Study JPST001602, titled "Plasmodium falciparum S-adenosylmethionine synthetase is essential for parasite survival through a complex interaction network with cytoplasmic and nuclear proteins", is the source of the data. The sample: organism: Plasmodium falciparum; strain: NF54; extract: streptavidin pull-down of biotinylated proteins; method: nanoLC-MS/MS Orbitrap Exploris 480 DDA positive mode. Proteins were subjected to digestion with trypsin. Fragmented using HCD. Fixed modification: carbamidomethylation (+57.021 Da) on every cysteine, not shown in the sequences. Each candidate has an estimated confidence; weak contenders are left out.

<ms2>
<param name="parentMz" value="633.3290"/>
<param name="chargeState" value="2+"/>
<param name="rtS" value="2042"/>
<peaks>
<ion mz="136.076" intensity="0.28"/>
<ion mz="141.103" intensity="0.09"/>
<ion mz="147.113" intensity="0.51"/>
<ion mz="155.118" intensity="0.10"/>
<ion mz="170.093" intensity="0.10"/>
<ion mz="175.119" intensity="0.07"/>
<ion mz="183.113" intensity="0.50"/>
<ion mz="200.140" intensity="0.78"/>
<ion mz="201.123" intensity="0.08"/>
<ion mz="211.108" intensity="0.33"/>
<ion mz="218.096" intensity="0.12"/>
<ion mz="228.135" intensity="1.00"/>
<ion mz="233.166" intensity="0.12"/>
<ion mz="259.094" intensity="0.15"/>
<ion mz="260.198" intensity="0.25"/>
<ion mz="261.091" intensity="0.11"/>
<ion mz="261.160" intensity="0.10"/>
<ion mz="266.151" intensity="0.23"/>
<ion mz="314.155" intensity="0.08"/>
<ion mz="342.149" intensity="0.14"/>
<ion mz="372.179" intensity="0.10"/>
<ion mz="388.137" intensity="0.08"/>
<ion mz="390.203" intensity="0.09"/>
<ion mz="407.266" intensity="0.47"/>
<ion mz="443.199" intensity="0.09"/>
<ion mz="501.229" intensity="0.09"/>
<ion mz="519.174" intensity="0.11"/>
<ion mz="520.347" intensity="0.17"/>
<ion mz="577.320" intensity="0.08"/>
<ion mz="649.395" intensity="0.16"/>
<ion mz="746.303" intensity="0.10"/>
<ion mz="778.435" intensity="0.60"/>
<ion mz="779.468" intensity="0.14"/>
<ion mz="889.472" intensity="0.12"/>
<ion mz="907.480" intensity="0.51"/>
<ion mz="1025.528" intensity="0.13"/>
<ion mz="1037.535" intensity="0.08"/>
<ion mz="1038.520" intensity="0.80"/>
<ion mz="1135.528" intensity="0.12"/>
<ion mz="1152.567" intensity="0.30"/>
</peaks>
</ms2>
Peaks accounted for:
ion	m/z
y1	147.11
y2	260.20
y3	407.27
y4	520.35
y5	649.40
y6	778.44
y7	907.48
y8	1038.52
y9	1152.57
b2	228.14
b6	746.30
y7-H2O	889.47
y9-NH3	1135.53
b2-NH3	211.11
b3-NH3	342.15
a2	200.14
int IF-CO	233.17
int EE	259.09
int ME	261.09
int IF	261.16
int EEI	372.18
int EEE	388.14
int EIF	390.20
int MEEE	519.17
Peptide candidates:
  LNMEEEIFLK [0.99]
Modifications: none | Molecular formula: C57H92N12O18S | Calculated mass: 1264.6373 Da | Error: +4.8 ppm | Bond coverage: 9 of 9 | Residues the ladder does not order: none